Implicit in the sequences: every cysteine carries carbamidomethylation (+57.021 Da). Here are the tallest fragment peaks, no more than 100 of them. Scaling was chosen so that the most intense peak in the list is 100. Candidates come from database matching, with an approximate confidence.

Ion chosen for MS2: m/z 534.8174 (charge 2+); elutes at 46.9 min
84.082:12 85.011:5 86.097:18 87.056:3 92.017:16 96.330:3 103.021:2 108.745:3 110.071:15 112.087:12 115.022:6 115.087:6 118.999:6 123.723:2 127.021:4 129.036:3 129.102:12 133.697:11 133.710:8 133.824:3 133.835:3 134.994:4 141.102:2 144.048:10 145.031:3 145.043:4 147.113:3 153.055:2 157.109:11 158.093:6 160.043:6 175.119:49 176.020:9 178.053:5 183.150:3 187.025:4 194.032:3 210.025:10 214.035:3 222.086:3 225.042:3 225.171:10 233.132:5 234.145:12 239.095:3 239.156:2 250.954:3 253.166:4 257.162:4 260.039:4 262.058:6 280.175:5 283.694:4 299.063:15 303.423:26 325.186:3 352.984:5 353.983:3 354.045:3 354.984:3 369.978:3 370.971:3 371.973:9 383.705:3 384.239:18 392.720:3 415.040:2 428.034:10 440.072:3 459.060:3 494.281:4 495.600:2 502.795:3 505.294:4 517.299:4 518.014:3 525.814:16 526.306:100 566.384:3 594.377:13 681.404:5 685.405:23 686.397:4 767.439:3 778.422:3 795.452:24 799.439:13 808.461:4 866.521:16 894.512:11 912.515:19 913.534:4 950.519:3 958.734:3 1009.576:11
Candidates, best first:
1. RLNPLSNVR (confident, 99%)
Modifications: none
Chemical formula: C45H81N17O13
Calculated monoisotopic mass: 1067.6200 Da
Share of listed intensity explained: 48%
Bonds covered: 7 of 8
Protein's organism: Drosophila virilis
Explained peaks: 86.097: immonium L/I, 87.056: immonium N, 112.087: immonium R-NH3, 157.109: y1-H2O, 158.093: y1-NH3, 175.119: y1, 253.166: b2-NH3, 257.162: y2-NH3, 325.186: int(LNP), 384.239: b3, 525.814: p-H2O²⁺, 526.306: p-NH3²⁺, 594.377: b5, 681.404: b6, 685.405: y6, 778.422: b7-NH3, 795.452: b7, 799.439: y7, 866.521: a8, 894.512: b8, 912.515: y8

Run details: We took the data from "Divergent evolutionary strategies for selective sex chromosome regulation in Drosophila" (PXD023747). Species: Drosophila virilis. Sample details: treatment: FLAG-only control pull-down; extract: anti-FLAG affinity purification, on-bead tryptic digest. Protein cleavage by trypsin. MS instrument: Q Exactive HF | fragmentation: HCD.